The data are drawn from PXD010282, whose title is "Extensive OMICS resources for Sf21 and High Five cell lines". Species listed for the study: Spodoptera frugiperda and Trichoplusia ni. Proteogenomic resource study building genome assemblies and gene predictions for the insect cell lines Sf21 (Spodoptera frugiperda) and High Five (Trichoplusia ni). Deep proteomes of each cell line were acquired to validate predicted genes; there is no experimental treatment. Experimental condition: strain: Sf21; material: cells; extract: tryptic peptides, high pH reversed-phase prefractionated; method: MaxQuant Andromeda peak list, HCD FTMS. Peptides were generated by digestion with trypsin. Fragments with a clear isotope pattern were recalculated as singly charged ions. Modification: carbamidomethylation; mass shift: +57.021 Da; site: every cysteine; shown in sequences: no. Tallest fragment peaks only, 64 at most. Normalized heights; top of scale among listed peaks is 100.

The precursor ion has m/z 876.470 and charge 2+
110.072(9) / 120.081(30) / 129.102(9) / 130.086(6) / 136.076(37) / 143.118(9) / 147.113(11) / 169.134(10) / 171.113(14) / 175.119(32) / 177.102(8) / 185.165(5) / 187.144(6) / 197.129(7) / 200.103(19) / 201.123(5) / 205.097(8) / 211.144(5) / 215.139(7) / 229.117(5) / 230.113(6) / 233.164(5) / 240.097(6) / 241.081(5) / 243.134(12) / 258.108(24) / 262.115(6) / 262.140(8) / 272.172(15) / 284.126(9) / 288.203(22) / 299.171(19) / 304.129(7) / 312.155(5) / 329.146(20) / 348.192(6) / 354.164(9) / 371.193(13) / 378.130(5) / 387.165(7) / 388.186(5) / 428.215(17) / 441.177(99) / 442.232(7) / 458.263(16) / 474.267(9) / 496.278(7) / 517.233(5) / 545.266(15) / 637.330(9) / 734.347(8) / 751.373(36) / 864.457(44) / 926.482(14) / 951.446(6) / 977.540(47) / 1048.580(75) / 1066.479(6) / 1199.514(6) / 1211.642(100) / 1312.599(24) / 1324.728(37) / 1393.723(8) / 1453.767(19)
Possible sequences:
  VAQELYALINYGELR, 99%
PTMs: none | Chemical formula: C80H126N20O24 | Share of listed intensity explained: 61% | Bond coverage: 12 of 14 | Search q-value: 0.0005 | Order not shown by the fragments: V1-A2, G12-E13
Annotation: 136.076 (imm(Y)); 143.118 (a2); 171.113 (b2); 175.119 (y1); 200.103 (int(AQ)); 215.139 (int(EL-28)); 230.113 (int(QE-28)); 240.097 (int(QE-18)); 243.134 (int(EL)); 258.108 (int(QE)); 288.203 (y2); 299.171 (b3); 329.146 (int(AQE)); 348.192 (int(LYA)); 371.193 (int(QEL)); 428.215 (b4); 442.232 (int(AQEL)); 474.267 (y4); 637.330 (y5); 734.347 (y6-17); 751.373 (y6); 864.457 (y7); 977.540 (y8); 1048.580 (y9); 1211.642 (y10); 1324.728 (y11); 1453.767 (y12)